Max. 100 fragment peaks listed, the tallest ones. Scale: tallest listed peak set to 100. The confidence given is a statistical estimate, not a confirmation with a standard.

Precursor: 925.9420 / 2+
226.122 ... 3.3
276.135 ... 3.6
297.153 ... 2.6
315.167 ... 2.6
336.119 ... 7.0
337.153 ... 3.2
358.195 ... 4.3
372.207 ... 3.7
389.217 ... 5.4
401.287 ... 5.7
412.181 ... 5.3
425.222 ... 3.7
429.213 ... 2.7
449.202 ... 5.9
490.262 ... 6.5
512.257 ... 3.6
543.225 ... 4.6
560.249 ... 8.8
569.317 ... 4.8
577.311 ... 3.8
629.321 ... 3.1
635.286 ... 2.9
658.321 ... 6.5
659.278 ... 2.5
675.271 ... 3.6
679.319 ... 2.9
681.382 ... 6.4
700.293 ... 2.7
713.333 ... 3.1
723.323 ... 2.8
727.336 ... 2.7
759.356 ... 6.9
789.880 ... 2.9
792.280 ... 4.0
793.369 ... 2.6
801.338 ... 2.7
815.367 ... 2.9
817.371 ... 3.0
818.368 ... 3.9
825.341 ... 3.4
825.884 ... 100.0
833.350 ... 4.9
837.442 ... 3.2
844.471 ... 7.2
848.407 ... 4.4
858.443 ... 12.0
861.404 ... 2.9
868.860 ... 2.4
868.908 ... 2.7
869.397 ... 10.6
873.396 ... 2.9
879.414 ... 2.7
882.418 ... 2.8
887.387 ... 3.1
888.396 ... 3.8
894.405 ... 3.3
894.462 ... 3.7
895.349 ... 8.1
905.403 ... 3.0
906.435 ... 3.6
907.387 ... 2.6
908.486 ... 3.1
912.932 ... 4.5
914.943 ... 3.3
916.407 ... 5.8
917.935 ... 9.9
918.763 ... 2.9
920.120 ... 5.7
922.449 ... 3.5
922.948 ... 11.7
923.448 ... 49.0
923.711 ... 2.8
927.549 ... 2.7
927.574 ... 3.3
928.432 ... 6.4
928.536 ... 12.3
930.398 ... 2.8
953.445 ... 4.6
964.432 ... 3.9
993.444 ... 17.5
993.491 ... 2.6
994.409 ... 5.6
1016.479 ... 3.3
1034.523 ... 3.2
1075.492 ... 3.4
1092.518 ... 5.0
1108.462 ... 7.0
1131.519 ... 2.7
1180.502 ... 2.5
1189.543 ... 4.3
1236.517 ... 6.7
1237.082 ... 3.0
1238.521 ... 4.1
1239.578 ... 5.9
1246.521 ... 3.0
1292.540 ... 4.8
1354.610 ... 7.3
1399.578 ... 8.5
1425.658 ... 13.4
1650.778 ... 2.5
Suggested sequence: ISPQADFVNSDSTVENK 0.99
Chemical formula: C78H123N21O31
Mass error: +0.0 ppm
Intensity explained: 34%
Order taken from the database: P3-Q4, S10-K17
Interpreted peaks:
internal PQAD	412.181
internal PQADFV	658.321
y13 2+	713.333
b7	759.356
y15-NH3 2+	817.371
y15 2+	825.884
b8	858.443
y8-H2O	861.404
y16 2+	869.397
y8	879.414
y9	993.444
y10-NH3	1075.492
y10	1092.518
y11	1239.578
y12	1354.610
y13	1425.658
y15	1650.778

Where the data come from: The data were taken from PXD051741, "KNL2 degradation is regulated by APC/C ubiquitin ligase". Species: Arabidopsis thaliana. Conditions of this sample: extract: IgG bead affinity purification, in-gel tryptic digest. Digest: trypsin. Acquisition instrument: maXis.